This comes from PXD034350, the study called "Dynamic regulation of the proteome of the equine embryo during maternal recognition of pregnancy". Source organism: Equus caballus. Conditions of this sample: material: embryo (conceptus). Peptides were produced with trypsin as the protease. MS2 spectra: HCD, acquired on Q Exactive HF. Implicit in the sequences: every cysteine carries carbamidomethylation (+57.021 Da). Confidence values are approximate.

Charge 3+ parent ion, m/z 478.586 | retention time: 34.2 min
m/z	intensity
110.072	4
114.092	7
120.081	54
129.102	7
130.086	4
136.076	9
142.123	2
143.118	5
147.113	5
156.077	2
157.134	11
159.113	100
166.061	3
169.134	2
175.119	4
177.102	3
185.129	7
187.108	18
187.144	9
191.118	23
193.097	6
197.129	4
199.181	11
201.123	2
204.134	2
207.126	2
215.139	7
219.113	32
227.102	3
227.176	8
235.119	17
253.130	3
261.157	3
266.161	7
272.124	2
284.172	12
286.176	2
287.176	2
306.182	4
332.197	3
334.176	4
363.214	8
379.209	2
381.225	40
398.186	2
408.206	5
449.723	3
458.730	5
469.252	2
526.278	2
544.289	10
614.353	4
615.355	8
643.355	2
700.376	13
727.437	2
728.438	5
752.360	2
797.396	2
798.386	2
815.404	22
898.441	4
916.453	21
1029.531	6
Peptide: SVFALTN[+0.9840]GVYPHK (confidence 0.99)
Mods: deamidation on N7
Elemental formula: C67H100N16O19
Calculated mass: 1432.7351 Da
Bonds covered: 11 of 12
Precursor neutral mass: 1432.736 Da
Residues whose order the peaks leave open: S1-V2
Identified fragments: 159.11 = a2+, 120.08 = F immonium, 381.23 = y3+, 219.11 = internal-FA, 191.12 = y3++, 815.40 = y7+, 916.45 = y8+, 187.11 = b2+, 235.12 = internal-PH, 700.38 = y6+, 284.17 = y2+, 157.13 = internal-AL-CO, 544.29 = y4+, 136.08 = Y immonium, 187.14 = internal-LT-CO, 363.21 = y3-H2O+, 129.10 = y1-H2O+, 215.14 = internal-LT, 266.16 = y2-H2O+, 185.13 = internal-AL, 1029.53 = y9+, 147.11 = y1+, 408.21 = y7++, 458.73 = y8++, 110.07 = H immonium, 334.18 = b3+, 306.18 = a3+, 130.09 = y1-NH3+, 197.13 = internal-LT-H2O, 898.44 = y8-H2O+, 449.72 = y8-H2O++, 332.20 = internal-FAL, 643.36 = y5+, 272.12 = internal-N[+0.9840]GV, 207.13 = internal-PH-CO, 286.18 = internal-ALT, 798.39 = y7-NH3+, 526.28 = y4-H2O+, 398.19 = internal-YPH